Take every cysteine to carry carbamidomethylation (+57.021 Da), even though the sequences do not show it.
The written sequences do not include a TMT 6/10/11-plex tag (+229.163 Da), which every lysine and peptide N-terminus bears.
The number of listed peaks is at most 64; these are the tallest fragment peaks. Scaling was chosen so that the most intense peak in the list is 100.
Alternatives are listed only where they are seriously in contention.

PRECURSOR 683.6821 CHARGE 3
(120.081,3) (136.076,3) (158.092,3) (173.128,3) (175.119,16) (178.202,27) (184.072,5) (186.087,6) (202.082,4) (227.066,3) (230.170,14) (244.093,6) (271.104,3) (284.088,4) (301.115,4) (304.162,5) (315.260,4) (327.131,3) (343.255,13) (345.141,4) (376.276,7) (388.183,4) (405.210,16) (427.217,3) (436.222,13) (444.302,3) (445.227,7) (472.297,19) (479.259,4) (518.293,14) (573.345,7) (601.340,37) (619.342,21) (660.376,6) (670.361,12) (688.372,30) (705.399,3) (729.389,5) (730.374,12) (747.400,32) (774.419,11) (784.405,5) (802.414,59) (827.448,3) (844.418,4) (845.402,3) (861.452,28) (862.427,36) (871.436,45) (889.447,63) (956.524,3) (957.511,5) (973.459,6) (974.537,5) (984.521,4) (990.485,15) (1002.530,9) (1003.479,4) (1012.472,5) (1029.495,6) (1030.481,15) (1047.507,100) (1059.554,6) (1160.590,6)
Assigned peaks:
m/z 175.119: y1+
m/z 304.162: y2+
m/z 405.210: y3+
m/z 518.293: y4+
m/z 619.342: y5+
m/z 747.400: y6+
m/z 862.427: y7+
m/z 990.485: y8+
m/z 1047.507: y9+
m/z 1160.590: y10+
m/z 343.255: b1+
m/z 472.297: b2+
m/z 601.340: b3+
m/z 688.372: b4+
m/z 802.414: b5+
m/z 889.447: b6+
m/z 1002.530: b7+
m/z 1059.554: b8+
m/z 158.092: y1-NH3+
m/z 388.183: y3-NH3+
m/z 729.389: y6-H2O+
m/z 730.374: y6-NH3+
m/z 844.418: y7-H2O+
m/z 845.402: y7-NH3+
m/z 973.459: y8-NH3+
m/z 1029.495: y9-H2O+
m/z 1030.481: y9-NH3+
m/z 670.361: b4-H2O+
m/z 784.405: b5-H2O+
m/z 871.436: b6-H2O+
m/z 984.521: b7-H2O+
m/z 315.260: a1+
m/z 444.302: a2+
m/z 573.345: a3+
m/z 660.376: a4+
m/z 774.419: a5+
m/z 861.452: a6+
m/z 974.537: a7+
m/z 184.072: int. SN-H2O
m/z 186.087: int. GQ
m/z 202.082: int. SN
m/z 244.093: int. QD
m/z 301.115: int. GQD
m/z 327.131: int. DQT-H2O
m/z 345.141: int. DQT
m/z 445.227: int. TLTE
m/z 230.170: cleaved tag
Candidate sequences:
  LEESNSIGQDQTLTER [99%]
PTMs: only the fixed ones | Molecular formula: C81[13C]4H142N23[15N]O34 | Monoisotopic mass: 2048.0225 Da | Precursor error: +1.0 ppm | Intensity explained: 88% | Cleavages seen: 15 of 15 | Protein: SRSF protein kinase 1 (Srpk1, O70551) | Protein positions: 330-345 | Protein's organism: Mus musculus | Neutral mass: 2048.024 Da | Order not shown by the fragments: none

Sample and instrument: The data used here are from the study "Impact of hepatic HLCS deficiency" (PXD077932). The sample material stems from Mus musculus. The sample: run type: fraction series; material: liver; genotype: Hlcs floxed; time: 24 h fasted; tmt mix: eGFP-injected control and iCre-injected Hlcs liver knockout; fraction: 8. The proteins had been digested by trypsin. Instrument: Orbitrap Fusion Lumos (fragmentation by HCD).